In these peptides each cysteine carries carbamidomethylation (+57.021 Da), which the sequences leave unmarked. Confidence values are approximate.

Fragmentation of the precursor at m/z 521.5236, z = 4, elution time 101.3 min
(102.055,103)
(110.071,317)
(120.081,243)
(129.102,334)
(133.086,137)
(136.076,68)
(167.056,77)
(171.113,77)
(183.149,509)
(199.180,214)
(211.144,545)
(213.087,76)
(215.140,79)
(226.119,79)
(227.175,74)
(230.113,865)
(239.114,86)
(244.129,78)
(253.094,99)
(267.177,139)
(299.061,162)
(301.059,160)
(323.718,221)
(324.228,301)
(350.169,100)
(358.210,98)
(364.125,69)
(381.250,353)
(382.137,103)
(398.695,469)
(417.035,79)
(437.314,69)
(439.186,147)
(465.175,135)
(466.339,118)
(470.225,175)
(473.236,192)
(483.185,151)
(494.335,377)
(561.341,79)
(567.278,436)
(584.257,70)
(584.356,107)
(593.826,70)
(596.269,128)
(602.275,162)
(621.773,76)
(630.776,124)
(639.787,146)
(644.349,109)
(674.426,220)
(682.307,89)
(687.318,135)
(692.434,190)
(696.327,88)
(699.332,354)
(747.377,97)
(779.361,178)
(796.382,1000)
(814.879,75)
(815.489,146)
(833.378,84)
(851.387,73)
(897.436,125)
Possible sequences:
1. IPLLGPTLEDHTPPEDKPN - confident, 98%
Elemental formula: C93H147N23O31 | Bonds covered: 13 of 18 | Taxon: Saccharomyces cerevisiae | Measured neutral mass: 2082.065 Da | Residues whose order the peaks leave open: I1-P2, P6-T7, E9-H11, P18-N19
Peak labels:
  102.06 imm. E
  110.07 imm. H
  171.11 internal LG
  183.15 a2
  199.18 internal LL-CO
  211.14 b2
  213.09 y2-NH3
  215.14 internal TL
  227.18 internal LL
  230.11 y2
  239.11 internal HT
  244.13 internal DK
  253.09 internal DH
  324.23 b3
  350.17 y6^2
  358.21 y3
  364.13 internal EDH-H2O
  381.25 internal PLLG
  382.14 internal EDH
  398.70 y7^2
  437.31 b4
  439.19 internal PPED
  466.34 a5
  470.23 internal PEDK
  473.24 y4
  483.19 internal EDHT
  494.34 b5
  567.28 internal PPEDK
  593.83 b11^2
  602.28 y5
  630.78 y11-H2O^2
  639.79 y11^2
  644.35 b12^2
  674.43 b7-H2O
  682.31 y6-NH3
  687.32 y12-H2O^2
  692.43 b7
  696.33 y12^2
  699.33 y6
  779.36 y7-NH3
  796.38 y7
  814.88 y15-H2O^2
  897.44 y8

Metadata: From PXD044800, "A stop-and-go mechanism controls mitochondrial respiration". The sample analysed here came from Saccharomyces cerevisiae. Sample details: material: mitochondria. The peptides result from digestion with trypsin. Instrument for these spectra: Orbitrap Exploris 480.